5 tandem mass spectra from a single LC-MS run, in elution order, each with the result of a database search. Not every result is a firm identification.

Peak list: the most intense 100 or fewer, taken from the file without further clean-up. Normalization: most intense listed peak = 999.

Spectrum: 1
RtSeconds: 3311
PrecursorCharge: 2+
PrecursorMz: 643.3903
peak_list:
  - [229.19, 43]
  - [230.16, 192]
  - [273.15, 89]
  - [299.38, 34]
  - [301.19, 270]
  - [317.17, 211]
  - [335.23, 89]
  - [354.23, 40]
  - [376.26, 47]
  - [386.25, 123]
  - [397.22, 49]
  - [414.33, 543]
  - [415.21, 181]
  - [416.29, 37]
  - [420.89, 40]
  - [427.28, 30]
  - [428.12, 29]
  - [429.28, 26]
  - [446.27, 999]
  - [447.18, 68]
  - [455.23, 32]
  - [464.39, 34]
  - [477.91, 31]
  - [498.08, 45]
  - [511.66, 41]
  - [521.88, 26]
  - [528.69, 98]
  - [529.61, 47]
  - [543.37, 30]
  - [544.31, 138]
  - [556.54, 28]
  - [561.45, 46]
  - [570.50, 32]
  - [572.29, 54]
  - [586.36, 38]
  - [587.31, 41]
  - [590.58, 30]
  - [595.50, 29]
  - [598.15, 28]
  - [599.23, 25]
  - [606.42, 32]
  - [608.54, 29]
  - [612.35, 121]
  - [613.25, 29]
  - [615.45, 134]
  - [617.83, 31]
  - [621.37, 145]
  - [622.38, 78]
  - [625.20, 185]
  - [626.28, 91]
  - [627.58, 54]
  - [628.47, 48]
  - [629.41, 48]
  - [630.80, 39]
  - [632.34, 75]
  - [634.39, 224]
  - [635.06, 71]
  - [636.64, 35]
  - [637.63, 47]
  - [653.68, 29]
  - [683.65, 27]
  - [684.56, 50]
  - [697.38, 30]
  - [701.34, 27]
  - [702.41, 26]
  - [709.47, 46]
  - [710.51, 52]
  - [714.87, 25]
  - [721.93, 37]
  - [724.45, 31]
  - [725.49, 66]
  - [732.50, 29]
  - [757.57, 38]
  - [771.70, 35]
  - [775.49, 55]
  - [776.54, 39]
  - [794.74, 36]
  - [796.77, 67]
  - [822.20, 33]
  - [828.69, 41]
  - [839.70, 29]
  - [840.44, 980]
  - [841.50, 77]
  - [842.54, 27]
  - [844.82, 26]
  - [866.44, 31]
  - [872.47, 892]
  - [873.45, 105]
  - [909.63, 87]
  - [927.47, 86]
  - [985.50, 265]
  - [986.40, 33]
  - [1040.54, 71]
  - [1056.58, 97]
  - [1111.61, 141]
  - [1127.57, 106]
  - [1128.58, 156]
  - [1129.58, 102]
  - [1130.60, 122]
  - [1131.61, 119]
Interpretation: [TMT6plex]-ALPTLDSLAR - 0.99
Mods: a TMT 6/10/11-plex tag on the N-terminus
Molecular formula: C54[13C]4H101N14[15N]O17
Precursor neutral mass: 1284.766 Da
Assignments: a1 (273.15) | b1 (301.19) | a2 (386.25) | b2 (414.33) | b2 M+1 (415.21) | y4 (446.27) | y4 M+1 (447.18) | y5-NH3 (544.31) | b4 (612.35) | b4 M+1 (613.25) | prec-H2O(2+) (634.39) | b5 (725.49) | y7 (775.49) | b6 (840.44) | b6 M+1 (841.50) | y8 (872.47) | y8 M+1 (873.45) | b7 (927.47) | y9 (985.50) | y9 M+1 (986.40) | b8 (1040.54) | b9 (1111.61)

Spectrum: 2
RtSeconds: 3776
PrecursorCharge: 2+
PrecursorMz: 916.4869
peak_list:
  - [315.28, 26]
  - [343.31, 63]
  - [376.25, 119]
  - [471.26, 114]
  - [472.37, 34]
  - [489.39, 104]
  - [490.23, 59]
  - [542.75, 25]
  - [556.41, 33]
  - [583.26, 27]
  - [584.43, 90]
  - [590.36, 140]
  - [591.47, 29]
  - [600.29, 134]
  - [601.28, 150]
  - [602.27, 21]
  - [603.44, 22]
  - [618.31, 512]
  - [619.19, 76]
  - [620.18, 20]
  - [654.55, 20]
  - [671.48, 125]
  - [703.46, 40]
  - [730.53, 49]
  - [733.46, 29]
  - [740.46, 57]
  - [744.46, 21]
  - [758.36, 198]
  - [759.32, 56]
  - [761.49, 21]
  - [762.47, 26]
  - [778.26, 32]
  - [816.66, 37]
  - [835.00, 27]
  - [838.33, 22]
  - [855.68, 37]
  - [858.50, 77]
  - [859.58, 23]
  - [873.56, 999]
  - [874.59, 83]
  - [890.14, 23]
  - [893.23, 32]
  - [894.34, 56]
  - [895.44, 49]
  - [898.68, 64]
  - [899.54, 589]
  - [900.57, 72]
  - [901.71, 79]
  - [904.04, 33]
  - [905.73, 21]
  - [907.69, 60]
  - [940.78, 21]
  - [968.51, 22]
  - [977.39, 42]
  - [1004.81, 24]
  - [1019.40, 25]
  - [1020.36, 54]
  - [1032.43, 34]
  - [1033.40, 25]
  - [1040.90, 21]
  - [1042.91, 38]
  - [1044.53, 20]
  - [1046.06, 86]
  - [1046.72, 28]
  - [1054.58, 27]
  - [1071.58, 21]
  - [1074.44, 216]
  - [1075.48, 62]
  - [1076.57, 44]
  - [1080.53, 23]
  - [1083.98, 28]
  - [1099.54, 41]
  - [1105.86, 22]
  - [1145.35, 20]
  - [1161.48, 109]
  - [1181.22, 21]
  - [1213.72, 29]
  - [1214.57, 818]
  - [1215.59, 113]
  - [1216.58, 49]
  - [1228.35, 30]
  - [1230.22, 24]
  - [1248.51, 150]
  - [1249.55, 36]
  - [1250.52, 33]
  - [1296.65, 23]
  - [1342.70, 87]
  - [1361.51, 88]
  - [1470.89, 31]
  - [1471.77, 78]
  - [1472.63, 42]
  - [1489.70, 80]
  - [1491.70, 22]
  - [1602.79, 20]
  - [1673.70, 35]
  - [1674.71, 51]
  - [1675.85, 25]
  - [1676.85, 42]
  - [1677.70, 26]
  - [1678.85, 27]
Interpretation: [TMT6plex]-LQISSPPFDQPMSR - 0.99
Mods: a TMT 6/10/11-plex tag on the N-terminus
Molecular formula: C78[13C]4H131N20[15N]O24S
Precursor neutral mass: 1830.959 Da
Assignments: a1 (315.28) | b1 (343.31) | y3-NH3 (376.25) | b2 (471.26) | b2 M+1 (472.37) | y8(2+) (489.39) | y4 (490.23) | a3 (556.41) | b3 (584.43) | y5-H2O (600.29) | y5-NH3 (601.28) | y5-NH3 M+1 (602.27) | y5 (618.31) | y5 M+1 (619.19) | b4 (671.48) | b5-H2O (740.46) | b5 (758.36) | b5 M+1 (759.32) | y8 (977.39) | a8 (1071.58) | y9 (1074.44) | y9 M+1 (1075.48) | b8 (1099.54) | y10 (1161.48) | b9 (1214.57) | b9 M+1 (1215.59) | y11 (1248.51) | y11 M+1 (1249.55) | b10 (1342.70) | y12 (1361.51) | y13 (1489.70)

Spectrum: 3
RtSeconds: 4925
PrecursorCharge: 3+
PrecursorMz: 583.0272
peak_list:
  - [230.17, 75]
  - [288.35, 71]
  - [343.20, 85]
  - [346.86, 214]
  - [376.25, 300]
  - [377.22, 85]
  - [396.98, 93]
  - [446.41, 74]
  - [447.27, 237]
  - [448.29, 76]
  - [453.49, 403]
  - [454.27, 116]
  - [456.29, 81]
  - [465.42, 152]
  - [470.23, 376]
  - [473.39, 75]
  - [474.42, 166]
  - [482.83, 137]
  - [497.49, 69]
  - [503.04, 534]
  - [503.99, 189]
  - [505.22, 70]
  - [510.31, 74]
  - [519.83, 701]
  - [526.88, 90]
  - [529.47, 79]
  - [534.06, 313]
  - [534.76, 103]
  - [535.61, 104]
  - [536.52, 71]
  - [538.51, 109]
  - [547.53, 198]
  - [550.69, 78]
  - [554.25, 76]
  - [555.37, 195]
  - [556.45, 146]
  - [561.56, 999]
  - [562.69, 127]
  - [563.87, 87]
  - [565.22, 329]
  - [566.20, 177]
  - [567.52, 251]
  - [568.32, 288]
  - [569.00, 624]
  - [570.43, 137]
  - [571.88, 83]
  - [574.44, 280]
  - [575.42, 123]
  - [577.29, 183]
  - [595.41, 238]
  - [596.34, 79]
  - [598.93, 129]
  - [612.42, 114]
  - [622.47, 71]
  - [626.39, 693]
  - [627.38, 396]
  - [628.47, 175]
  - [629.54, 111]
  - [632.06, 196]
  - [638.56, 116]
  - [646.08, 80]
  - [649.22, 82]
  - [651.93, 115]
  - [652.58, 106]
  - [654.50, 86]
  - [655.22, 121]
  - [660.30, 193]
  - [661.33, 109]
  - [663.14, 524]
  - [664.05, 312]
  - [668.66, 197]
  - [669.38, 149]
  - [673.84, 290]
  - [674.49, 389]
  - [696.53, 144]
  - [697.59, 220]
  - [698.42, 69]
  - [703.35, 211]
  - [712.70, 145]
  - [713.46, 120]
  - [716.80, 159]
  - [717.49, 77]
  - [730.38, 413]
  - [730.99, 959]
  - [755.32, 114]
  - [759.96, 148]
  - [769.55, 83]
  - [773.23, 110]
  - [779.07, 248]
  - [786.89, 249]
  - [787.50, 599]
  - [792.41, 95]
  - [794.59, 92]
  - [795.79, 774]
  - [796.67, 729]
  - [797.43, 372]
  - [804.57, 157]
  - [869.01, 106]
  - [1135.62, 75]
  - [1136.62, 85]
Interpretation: [TMT6plex]-LLRPPWEPGALLR - 0.99
Mods: a TMT 6/10/11-plex tag on the N-terminus
Molecular formula: C80[13C]4H136N21[15N]O18
Precursor neutral mass: 1746.060 Da
Assignments: y2 (288.35) | b1 (343.20) | b2 (456.29) | y9(2+) (519.83) | y5 (529.47) | b7(2+) (561.56) | y10(2+) (568.32) | prec-H2O(3+) (577.29) | b3-NH3 (595.41) | b3-NH3 M+1 (596.34) | b3 (612.42) | y6 (626.39) | b9(2+) (638.56) | b10(2+) (673.84) | b11(2+) (730.38) | y7 (755.32) | b12(2+) (786.89) | y10 (1135.62)

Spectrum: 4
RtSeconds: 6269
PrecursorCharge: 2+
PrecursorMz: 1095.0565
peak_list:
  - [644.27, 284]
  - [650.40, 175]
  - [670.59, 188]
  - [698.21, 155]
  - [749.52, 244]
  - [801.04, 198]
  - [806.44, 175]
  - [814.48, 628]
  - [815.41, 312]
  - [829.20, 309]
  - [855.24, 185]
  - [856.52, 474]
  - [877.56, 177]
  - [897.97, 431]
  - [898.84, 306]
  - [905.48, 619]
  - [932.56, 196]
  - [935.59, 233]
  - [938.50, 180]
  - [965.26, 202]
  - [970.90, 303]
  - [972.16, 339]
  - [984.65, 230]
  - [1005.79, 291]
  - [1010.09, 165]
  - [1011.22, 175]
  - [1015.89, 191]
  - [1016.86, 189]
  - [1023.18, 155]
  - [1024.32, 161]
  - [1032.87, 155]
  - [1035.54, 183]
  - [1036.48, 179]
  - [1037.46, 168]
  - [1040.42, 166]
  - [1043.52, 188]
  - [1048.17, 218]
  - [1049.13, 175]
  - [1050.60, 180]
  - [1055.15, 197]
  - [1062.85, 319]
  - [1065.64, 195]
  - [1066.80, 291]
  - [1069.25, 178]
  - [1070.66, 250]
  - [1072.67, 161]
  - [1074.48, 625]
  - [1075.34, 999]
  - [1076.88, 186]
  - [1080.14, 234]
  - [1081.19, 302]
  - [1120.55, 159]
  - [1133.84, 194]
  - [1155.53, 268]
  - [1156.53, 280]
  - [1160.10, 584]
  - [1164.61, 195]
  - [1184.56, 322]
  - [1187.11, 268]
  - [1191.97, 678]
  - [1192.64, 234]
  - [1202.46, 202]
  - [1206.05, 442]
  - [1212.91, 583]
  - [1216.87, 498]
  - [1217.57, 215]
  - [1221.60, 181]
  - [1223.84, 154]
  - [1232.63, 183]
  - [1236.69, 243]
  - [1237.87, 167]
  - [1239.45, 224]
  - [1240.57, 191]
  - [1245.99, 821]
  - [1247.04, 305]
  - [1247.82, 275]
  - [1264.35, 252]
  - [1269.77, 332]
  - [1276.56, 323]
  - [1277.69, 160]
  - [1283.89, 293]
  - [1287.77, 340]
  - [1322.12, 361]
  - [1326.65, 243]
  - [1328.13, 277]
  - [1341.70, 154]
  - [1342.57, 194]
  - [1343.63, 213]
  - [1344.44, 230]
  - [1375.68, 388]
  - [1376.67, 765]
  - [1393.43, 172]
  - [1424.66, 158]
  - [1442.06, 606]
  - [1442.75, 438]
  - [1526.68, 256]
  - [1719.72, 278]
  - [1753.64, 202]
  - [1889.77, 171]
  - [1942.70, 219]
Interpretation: [TMT6plex]-AAVC[Nethylmaleimide]DC[Nethylmaleimide]ILQEQVYVR - 0.60
Precursor neutral mass: 2188.098 Da
Assignments: b5 (814.48) | b5 M+1 (815.41) | b6-H2O (1024.32) | b7 (1155.53) | y10 (1375.68)

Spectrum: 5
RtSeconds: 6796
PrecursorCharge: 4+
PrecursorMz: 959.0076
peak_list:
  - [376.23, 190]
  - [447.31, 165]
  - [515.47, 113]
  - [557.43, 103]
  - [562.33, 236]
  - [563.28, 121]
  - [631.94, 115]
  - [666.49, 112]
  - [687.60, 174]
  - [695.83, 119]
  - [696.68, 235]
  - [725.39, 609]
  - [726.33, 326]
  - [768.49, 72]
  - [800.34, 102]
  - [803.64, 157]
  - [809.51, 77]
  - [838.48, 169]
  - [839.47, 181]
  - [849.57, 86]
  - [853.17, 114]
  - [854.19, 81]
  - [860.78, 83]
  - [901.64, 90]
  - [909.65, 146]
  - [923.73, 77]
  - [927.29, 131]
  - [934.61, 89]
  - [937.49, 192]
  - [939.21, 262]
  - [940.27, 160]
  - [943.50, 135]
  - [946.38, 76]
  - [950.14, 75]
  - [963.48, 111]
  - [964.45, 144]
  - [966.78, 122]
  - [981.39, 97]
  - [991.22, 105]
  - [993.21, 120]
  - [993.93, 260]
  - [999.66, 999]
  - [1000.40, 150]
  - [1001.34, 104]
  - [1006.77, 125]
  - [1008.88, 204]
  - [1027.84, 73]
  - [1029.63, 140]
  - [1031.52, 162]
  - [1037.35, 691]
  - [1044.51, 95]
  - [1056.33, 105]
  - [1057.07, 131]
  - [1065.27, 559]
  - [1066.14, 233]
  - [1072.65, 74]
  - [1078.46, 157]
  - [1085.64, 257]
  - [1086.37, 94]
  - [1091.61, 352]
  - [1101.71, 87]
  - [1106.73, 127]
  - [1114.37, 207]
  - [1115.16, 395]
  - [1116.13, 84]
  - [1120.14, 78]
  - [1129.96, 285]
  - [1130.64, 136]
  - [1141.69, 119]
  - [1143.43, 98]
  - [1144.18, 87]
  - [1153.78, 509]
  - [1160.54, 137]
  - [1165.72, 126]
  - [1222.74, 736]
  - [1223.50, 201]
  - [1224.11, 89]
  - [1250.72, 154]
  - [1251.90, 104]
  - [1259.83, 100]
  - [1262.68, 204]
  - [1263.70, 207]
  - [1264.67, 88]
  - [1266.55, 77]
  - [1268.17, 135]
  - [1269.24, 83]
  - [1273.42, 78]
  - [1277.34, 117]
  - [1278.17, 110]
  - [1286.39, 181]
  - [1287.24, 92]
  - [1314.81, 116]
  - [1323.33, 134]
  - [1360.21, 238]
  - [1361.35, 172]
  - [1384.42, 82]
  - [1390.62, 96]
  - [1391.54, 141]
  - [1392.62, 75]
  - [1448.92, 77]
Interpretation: [TMT6plex]-IEFETNPENSPADQTLIVQSQPVEVIYDAK[TMT6plex] - 0.99
Mods: a TMT 6/10/11-plex tag on the N-terminus and a TMT 6/10/11-plex tag on K30
Molecular formula: C165[13C]8H272N38[15N]2O57
Precursor neutral mass: 3832.001 Da
Assignments: y1 (376.23) | y2 (447.31) | y3 (562.33) | y9(2+) (631.94) | y10(2+) or b10(2+) (695.83) | y4 (725.39) | y4 M+1 (726.33) | y5 (838.48) | y14(2+) (909.65) | y6 (937.49) | b6-NH3 (946.38) | b6 (963.48) | b16-H2O(2+) (999.66) | b17(2+) (1065.27) | y8 (1165.72) | y9 (1262.68) | b21(2+) (1286.39) | b23(2+) (1384.42) | b10 (1390.62) | b24(2+) (1448.92)

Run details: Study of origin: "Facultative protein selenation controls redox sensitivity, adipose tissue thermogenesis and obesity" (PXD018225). The sample was prepared from Mus musculus. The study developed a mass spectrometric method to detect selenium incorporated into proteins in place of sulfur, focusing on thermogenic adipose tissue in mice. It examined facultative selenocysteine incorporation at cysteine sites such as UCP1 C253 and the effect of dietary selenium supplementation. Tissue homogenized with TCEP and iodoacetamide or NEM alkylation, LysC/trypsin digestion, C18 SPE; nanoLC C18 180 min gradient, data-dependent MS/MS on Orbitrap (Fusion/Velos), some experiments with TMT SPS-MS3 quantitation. Digested with trypsin. Instrument = LTQ Orbitrap Velos; fragmentation = CID. Fragment m/z values are accurate only to about 0.5.